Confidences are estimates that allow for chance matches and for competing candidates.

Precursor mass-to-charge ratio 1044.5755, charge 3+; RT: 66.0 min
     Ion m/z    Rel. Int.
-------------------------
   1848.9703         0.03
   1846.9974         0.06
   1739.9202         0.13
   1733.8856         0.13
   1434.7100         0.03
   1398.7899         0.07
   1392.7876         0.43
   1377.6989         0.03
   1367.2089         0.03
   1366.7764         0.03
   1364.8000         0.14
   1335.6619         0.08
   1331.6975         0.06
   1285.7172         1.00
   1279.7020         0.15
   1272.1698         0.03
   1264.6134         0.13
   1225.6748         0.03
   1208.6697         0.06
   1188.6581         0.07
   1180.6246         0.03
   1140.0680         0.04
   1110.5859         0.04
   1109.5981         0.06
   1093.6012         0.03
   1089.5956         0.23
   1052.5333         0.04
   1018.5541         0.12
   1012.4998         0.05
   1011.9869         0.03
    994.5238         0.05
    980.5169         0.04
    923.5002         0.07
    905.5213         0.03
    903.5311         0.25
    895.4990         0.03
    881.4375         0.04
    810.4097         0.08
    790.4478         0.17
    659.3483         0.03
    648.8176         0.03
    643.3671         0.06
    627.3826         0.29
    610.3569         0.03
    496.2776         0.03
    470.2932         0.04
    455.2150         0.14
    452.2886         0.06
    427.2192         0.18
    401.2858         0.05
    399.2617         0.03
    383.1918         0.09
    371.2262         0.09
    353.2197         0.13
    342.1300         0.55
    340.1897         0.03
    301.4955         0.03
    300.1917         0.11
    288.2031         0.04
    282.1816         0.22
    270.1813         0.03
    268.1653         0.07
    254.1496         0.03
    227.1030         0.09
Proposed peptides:
* VTVVAPDGRVDVALPEDIPVADLYPEILR: 99%
Mass error: +4.2 ppm; Intensity explained: 78%; Backbone bonds with an ion: 19 of 28; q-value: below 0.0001; Protein: Type VII secretion integral membrane protein EccD (eccD, A0ABY6IFT0); Protein's organism: Streptomyces peucetius; Neutral mass: 3130.705 Da
Peak identities:
| m/z | ion |
|---|---|
| 288.20 | y2 |
| 401.29 | y3 |
| 627.38 | y5 |
| 790.45 | y6 |
| 903.53 | y7 |
| 1018.55 | y8 |
| 1089.60 | y9 |
| 1188.66 | y10 |
| 1285.72 | y11 |
| 643.37 | y11++ |
| 1398.79 | y12 |
| 1739.92 | y15 |
| 1225.67 | y22++ |
| 1331.70 | y24++ |
| 1367.21 | y25++ |
| 300.19 | b3 |
| 399.26 | b4 |
| 470.29 | b5 |
| 895.50 | b9 |
| 1109.60 | b11 |
| 1208.67 | b12 |
| 1279.70 | b13 |
| 1392.79 | b14 |
| 1733.89 | b17 |
| 1847.00 | b18 |
| 610.36 | y5-NH3 |
| 1110.59 | y20-NH3++ |
| 282.18 | b3-H2O |
| 452.29 | b5-H2O |
| 227.10 | internal-PE |
| 268.17 | internal-VAP |
| 270.18 | internal-VVA |
| 340.19 | internal-LPE |
| 342.13 | internal-PED |
| 371.23 | internal-TVVA |
| 383.19 | internal-VAPD |
| 455.22 | internal-LPED |
| 496.28 | internal-PVADL |

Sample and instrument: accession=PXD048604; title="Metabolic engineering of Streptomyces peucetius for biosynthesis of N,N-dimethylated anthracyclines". The biological material was derived from Streptomyces peucetius subsp. caesius. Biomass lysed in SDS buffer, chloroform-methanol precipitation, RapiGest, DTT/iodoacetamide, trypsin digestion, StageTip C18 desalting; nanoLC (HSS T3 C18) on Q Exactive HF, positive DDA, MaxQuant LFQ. Digestion: trypsin. Tandem mass spectra were obtained on Q Exactive HF by means of HCD fragmentation.